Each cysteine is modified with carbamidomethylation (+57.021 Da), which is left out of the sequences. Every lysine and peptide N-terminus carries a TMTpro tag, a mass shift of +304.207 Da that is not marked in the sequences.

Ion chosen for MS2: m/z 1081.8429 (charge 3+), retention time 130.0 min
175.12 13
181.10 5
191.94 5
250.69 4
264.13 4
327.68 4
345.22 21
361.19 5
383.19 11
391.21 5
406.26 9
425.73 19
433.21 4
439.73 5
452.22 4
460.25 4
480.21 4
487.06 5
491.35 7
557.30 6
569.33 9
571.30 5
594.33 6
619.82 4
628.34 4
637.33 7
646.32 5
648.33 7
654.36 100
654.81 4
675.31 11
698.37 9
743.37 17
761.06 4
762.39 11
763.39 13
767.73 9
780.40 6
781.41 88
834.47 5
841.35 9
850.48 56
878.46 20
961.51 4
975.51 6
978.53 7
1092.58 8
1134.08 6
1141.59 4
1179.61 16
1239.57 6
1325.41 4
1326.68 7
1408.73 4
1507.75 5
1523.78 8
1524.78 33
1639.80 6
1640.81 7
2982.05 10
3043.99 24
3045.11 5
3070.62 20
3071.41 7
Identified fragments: 175.12 = y1, 327.68 = y6(2+), 345.22 = y3, 383.19 = int PGLD, 406.26 = b1, 433.21 = int PTFS, 460.25 = y4, 557.30 = y5, 569.33 = b2, 637.33 = y6-NH3, 654.36 = y6, 675.31 = int PTFSNQ, 698.37 = b3, 781.41 = b4-H3PO4, 850.48 = y8, 878.46 = b5-H3PO4, 961.51 = y9-NH3, 975.51 = b6-H3PO4, 978.53 = y9, 1092.58 = y10, 1134.08 = y22-H3PO4(2+), 1179.61 = y11, 1239.57 = b8-H3PO4, 1326.68 = y12, 1507.75 = y14-NH3, 1524.78 = y14, 1639.80 = y15, 1640.81 = y15 13C
Interpretation: TYET(ph)PPPS(ph)PGLDPTFSNQPVPPDAVR
Reliability: high
Modifications: phosphorylation on T4 and phosphorylation on S8; Chemical formula: C133[13C]7H214N32[15N]2O50P2; Precursor error: +5.2 ppm; Bond coverage: 15 of 25; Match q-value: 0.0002; Source protein: MAGUK p55 subfamily member 2 (Mpp2, Q9WV34)

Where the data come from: The sample originates from Mus musculus. The study characterises knock-in mice carrying a human autism-linked Dyrk1a frameshift mutation (I48K) and tests whether early chronic lithium treatment rescues their phenotypes. Whole-brain phospho-proteomes were compared between wild-type and mutant mice, vehicle- or lithium-treated, at postnatal day 21. Only two fraction runs are deposited, so each run likely holds several conditions. Sample conditions: material: whole brain; time: postnatal day 21; extract: phosphopeptide immunoaffinity enrichment. The proteins underwent trypsin digestion. These are HCD spectra acquired on Orbitrap Fusion.